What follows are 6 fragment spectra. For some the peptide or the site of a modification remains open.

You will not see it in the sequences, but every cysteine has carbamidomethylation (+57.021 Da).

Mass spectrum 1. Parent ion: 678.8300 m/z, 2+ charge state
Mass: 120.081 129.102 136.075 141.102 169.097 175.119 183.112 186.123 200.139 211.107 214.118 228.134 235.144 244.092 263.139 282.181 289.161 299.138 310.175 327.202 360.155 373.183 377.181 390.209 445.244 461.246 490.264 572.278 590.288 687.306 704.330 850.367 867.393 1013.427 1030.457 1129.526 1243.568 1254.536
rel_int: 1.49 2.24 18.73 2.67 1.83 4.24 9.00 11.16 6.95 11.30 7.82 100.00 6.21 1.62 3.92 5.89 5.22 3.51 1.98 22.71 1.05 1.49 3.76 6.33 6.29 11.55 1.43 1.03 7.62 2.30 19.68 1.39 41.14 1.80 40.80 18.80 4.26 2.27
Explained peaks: none made
Peptide candidates: unidentified
Observed mass: 1355.645 Da

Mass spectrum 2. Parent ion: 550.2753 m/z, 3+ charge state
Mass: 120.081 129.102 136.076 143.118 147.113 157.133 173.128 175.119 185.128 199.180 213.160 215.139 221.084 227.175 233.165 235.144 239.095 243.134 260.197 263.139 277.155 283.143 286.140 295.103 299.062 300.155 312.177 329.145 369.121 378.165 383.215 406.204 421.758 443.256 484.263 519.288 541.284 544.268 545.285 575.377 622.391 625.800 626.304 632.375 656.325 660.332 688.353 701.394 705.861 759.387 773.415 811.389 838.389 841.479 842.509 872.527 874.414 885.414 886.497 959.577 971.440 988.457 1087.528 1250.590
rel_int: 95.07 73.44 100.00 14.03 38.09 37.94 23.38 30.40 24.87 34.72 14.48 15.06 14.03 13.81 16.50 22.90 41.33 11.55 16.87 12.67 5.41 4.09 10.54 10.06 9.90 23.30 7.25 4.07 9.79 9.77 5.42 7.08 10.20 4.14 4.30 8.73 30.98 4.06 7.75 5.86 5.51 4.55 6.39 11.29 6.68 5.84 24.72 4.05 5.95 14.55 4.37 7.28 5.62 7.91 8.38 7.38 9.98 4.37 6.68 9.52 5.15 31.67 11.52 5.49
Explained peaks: none made
Peptide candidates: no confident match
Observed mass: 1647.804 Da

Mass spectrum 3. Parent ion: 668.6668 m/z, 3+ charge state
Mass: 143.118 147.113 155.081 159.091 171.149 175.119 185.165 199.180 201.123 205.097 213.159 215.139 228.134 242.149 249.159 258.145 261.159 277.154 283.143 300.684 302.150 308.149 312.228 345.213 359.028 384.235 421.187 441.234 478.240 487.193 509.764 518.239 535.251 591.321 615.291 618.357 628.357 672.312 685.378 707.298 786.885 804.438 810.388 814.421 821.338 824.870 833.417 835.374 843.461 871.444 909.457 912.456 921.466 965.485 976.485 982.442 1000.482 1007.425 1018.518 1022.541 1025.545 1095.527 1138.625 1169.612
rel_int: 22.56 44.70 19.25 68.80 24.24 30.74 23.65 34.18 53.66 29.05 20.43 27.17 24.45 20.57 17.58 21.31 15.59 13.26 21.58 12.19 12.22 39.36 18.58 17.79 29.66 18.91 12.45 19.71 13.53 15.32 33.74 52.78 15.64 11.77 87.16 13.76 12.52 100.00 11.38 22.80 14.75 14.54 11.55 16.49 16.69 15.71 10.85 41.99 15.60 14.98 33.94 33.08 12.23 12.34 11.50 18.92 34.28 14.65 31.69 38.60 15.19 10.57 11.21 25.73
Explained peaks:
mz,ion
147.113,y1 +K
421.187,y4 +GCG
518.239,y5 +P
615.291,y6 +P
308.149,y6 2+
672.312,y7 +G
835.374,y8 +Y
982.442,y9 +F
1095.527,y10 +L
205.097,b2 +FG
Peptide candidates: {"FGM[+15.9949]SPSKGVLFYGPPGCGK via the M+2 peak": "90%"}
Calculated monoisotopic mass: 2000.9488 Da
Matched intensity: 28%
Observed mass: 2002.979 Da (M+2 peak)

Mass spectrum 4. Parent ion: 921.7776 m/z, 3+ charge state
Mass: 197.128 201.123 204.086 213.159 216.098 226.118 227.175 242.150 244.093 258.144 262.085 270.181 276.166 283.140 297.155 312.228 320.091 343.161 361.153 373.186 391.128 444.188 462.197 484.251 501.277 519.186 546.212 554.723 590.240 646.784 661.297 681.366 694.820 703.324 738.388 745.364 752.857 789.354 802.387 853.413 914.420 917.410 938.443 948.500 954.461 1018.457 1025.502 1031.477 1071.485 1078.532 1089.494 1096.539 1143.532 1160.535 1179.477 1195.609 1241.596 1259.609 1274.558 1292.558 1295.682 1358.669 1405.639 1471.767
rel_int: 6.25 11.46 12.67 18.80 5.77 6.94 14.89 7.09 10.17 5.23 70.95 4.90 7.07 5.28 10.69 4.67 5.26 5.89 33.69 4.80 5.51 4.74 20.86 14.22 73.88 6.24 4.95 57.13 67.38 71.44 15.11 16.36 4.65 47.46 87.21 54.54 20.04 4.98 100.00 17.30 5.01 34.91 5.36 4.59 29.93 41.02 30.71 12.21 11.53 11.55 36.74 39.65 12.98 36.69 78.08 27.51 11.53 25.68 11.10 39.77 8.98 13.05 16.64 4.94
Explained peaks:
mz,ion
276.166,y2 +TR
501.277,y4 +PQ
745.364,y6 +PM[+15.9949]
373.186,y6 2+
802.387,y7 +G
917.410,y8 +D
1018.457,y9 +T
1089.494,y10 +A
1160.535,y11 +A
1259.609,y12 +V
1358.669,y13 +V
1471.767,y14 +L
1179.477,b12
1292.558,b13 +I
1405.639,b14 +L
484.251,y4-NH3
681.366,y6-CH4SO
738.388,y7-CH4SO
853.413,y8-CH4SO
954.461,y9-CH4SO
1025.502,y10-CH4SO
1071.485,y10-H2O
1096.539,y11-CH4SO
1195.609,y12-CH4SO
1241.596,y12-H2O
1274.558,b13-H2O
201.123,int. VT
213.159,int. LV
226.118,int. PQ
227.175,int. IL
242.150,int. GAI
244.093,int. DGA
258.144,int. VTG
270.181,int. VVA
312.228,int. LVV
Peptide candidates: {"NMVTGAAQM[+31.9898]DGAILVVAATDGPM[+15.9949]PQTR": "20%", "NM[+31.9898]VTGAAQMDGAILVVAATDGPM[+15.9949]PQTR": "15%"}
These differ only in where the modification sits.
Observed mass: 2762.311 Da

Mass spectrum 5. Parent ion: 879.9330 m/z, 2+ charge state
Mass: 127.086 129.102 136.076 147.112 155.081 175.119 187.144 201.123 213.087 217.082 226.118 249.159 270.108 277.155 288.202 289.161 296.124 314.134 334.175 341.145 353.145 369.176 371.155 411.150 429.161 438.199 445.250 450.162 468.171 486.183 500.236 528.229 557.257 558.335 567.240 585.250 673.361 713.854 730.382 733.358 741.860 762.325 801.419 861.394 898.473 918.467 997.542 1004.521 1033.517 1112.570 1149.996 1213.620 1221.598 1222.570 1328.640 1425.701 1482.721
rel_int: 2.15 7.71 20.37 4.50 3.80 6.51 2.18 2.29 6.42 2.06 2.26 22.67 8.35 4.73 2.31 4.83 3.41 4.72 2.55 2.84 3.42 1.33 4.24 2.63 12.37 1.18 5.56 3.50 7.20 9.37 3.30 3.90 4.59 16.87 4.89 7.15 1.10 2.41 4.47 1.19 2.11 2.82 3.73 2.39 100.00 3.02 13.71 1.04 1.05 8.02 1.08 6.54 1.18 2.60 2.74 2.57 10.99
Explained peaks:
mz,ion
175.119,y1 +R
289.161,y3 +GG
445.250,y5 +GV
558.335,y6 +I
673.361,y7 +D
730.382,y8 +G
801.419,y9 +A
898.473,y10 +P
997.542,y11 +V
1112.570,y12 +D
762.325,b7
861.394,b8 +V
127.086,int. GP-CO
155.081,int. GP
226.118,int. PAG
341.145,int. PAGD
Peptide candidates: {"LIGPDEDVPAGDIGVGGR plus a sodium ion in place of a proton (+21.982 Da), site not determined": "90%"}
Observed mass: 1757.851 Da

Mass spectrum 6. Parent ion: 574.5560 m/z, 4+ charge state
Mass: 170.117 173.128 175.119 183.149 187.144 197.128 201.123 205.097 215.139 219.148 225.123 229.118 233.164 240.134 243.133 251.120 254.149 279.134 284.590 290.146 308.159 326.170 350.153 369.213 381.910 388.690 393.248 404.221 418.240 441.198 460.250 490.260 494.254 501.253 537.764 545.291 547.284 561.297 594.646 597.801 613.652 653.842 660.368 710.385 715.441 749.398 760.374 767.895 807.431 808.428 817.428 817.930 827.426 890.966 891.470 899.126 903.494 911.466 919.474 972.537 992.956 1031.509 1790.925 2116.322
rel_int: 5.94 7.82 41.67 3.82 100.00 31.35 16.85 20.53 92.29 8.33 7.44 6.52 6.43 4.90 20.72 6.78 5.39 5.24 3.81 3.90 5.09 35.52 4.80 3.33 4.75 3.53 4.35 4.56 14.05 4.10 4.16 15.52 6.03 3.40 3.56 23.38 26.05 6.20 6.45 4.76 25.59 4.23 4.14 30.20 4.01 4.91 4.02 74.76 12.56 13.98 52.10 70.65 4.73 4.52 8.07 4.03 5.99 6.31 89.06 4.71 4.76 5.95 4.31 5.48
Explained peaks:
mz,ion
175.119,y1 +R
290.146,y2 +D
418.240,y3 +K
547.284,y4 +E
817.428,y13 2+
545.291,y13 3+
890.966,y14 2+ +F
919.474,y15 2+ +G
243.133,b2 +EI
808.428,y13-H2O 2+
225.123,b2-H2O
326.170,b3-H2O
215.139,a2
201.123,int. LD-CO
205.097,int. GF
229.118,int. LD
817.930,y13 2+ isotope
891.470,y14 2+ isotope
Peptide candidates: {"EITLGFLDLLRDDFVEKDR via the M+1 peak": "90%"}
Calculated monoisotopic mass: 2293.1954 Da
Matched intensity: 53%
Observed mass: 2294.195 Da (M+1 peak)

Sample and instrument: Protease: trypsin. The measurements were made on Q Exactive HF.